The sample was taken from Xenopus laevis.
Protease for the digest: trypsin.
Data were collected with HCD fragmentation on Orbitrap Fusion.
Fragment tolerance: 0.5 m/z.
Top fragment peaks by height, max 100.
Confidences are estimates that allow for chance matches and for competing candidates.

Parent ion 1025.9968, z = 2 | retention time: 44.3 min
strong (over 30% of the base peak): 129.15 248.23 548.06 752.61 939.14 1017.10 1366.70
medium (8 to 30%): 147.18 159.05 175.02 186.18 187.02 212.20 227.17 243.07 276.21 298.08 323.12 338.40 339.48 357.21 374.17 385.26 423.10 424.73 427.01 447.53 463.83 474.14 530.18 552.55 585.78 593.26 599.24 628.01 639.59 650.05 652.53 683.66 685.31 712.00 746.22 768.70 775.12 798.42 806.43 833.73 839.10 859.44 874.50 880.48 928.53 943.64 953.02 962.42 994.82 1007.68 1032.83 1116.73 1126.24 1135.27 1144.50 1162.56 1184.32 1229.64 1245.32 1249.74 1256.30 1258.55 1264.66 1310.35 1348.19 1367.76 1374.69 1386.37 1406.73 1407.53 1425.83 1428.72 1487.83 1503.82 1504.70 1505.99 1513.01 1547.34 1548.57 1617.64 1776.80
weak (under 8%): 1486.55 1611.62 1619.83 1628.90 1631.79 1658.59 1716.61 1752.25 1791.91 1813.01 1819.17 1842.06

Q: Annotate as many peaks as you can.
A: 248.23 is y2 +TK; 806.43 is y6; 1162.56 is y9 +KEV; 1366.70 is y11 +GF; 939.14 is y15++; 175.02 is b2 +SS; 385.26 is b4 +PL; 685.31 is b6 +YH; 1374.69 is b12; 1617.64 is b14 +EN; 129.15 is y1-H2O; 357.21 is a4; 147.18 is y1 or a2; 530.18 is b5-H2O or y4-H2O; 548.06 is b5 or y4; 752.61 is y12++ or b13++; 1503.82 is y12 or b13; 1017.10 is precursor-H2O++; 159.05 is imm(W); 1367.76 is y11 M+1

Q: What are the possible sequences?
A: SSPLYHGFKEVEENWTK - secure

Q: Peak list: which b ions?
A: b2, b4, b6, b12 and b14.

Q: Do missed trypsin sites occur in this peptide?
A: The number of missed sites is 1: after K9.

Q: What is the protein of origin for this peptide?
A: UBR-type domain-containing protein (XELAEV_18037980mg, A0A974HB40), residues 962 to 978; the same sequence is also encoded elsewhere (other genes: 1).